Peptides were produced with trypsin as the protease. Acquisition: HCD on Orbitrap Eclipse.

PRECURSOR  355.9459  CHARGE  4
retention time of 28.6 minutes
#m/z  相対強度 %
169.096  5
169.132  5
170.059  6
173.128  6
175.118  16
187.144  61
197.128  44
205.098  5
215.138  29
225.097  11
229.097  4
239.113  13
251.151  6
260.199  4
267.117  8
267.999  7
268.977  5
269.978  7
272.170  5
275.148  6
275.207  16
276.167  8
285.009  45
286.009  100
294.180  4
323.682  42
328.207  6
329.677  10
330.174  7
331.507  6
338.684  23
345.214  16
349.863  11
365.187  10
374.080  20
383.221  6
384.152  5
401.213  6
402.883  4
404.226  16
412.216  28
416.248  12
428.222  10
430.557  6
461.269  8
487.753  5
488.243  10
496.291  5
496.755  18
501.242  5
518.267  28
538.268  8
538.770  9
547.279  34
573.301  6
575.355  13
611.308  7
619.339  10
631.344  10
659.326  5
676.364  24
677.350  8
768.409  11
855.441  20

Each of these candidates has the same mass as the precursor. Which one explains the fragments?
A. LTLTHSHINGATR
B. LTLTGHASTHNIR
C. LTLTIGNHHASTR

LTLTHSHINGATR, option A. The b and y ion matches total 15 for A, 7 for B and 9 for C.

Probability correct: 0.99
Explained peaks:
175.118  y1
276.167  y2
404.226  y4
518.267  y5
631.344  y6
768.409  y7
855.441  y8
428.222  y8++
496.755  y9++
331.507  y9+++
547.279  y10++
365.187  y10+++
402.883  y11+++
215.138  b2
573.301  b11++
330.174  y3-NH3
501.242  y5-NH3
487.753  y9-H2O++
488.243  y9-NH3++
538.268  y10-H2O++
538.770  y10-NH3++
197.128  b2-H2O
187.144  a2
225.097  int(HS)
239.113  int(TH)
251.151  int(HI)